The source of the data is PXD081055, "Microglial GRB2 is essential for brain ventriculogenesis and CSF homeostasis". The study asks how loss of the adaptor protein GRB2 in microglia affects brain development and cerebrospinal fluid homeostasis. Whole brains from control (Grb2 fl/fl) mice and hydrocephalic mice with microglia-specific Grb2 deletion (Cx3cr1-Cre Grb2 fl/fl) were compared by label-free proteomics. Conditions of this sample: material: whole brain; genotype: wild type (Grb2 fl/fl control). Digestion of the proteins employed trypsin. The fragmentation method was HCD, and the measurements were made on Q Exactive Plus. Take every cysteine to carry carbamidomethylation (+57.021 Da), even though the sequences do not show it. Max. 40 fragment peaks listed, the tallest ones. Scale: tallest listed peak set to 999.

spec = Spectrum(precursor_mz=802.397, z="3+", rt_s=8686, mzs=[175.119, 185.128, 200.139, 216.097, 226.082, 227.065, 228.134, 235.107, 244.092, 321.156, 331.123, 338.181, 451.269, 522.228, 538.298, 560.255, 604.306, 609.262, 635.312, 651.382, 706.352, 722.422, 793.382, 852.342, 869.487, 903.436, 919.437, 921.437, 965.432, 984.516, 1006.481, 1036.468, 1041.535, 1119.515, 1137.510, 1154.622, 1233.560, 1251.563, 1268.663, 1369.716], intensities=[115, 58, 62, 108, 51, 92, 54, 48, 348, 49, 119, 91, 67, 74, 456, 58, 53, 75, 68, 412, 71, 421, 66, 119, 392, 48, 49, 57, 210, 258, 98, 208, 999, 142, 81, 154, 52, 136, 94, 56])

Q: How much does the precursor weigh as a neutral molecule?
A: 2404.169 Da [(m/z − 1.00728) × 3].

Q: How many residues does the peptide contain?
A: 22 residues long.

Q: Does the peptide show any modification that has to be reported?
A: No modification to report.

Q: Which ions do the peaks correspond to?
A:
175.119 y1
185.128 int(IA)
200.139 int(NL-28)
216.097 a2
226.082 b2-18
227.065 b2-17
228.134 int(NL)
244.092 b2
321.156 y2-17
331.123 b3
338.181 y2
451.269 y3
522.228 int(PASHE)
538.298 y4
560.255 b11-18^2+
635.312 int(PASHEI)
651.382 y5
722.422 y6
852.342 b8
869.487 y7
965.432 b9
984.516 y8
1036.468 b10
1041.535 y9
1119.515 b11-18
1137.510 b11
1154.622 y10
1233.560 b12-18
1251.563 b12
1268.663 y11
1369.716 y12

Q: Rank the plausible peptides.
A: DQSPASHEIATNLGDFAISLYR [99%]

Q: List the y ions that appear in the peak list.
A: y1, y2, y3, y4, y5, y6, y7, y8, y9, y10, y11 and y12.

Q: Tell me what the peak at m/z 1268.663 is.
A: That peak, m/z 1268.663, is y11: the last 11 residues (NLGDFAISLYR), charge 1+.